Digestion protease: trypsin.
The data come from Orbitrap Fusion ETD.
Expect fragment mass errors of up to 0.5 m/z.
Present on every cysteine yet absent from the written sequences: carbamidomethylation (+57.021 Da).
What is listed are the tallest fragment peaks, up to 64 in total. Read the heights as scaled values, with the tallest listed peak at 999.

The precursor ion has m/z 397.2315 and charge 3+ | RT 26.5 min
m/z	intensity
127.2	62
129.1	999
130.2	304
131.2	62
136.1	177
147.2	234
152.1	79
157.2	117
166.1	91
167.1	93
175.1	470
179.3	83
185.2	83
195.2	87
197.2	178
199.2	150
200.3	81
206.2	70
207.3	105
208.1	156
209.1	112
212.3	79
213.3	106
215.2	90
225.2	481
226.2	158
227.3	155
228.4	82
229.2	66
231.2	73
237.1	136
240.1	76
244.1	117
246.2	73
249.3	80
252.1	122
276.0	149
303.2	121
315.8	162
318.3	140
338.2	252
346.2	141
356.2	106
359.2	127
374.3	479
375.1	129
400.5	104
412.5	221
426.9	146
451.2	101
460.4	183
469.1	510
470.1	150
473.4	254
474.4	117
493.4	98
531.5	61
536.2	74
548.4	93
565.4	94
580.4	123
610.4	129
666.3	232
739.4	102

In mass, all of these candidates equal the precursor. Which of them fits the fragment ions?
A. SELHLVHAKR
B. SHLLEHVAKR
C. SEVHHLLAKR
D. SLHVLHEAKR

B, sequence SHLLEHVAKR. Matched fragment ions of the b and y series: 6 for A, 15 for B, 7 for C and 8 for D.

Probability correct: 99%
Peaks accounted for: 175.1 is y1+ +R | 303.2 is y2+ +K | 152.1 is y2++ | 374.3 is y3+ +A | 473.4 is y4+ +V | 610.4 is y5+ +H | 739.4 is y6+ +E | 426.9 is y7++ +L | 225.2 is b2+ +SH | 338.2 is b3+ +L | 580.4 is b5+ +LE | 359.2 is b6++ +H | 157.2 is y1-H2O+ | 197.2 is a2+ | 375.1 is y3+ isotope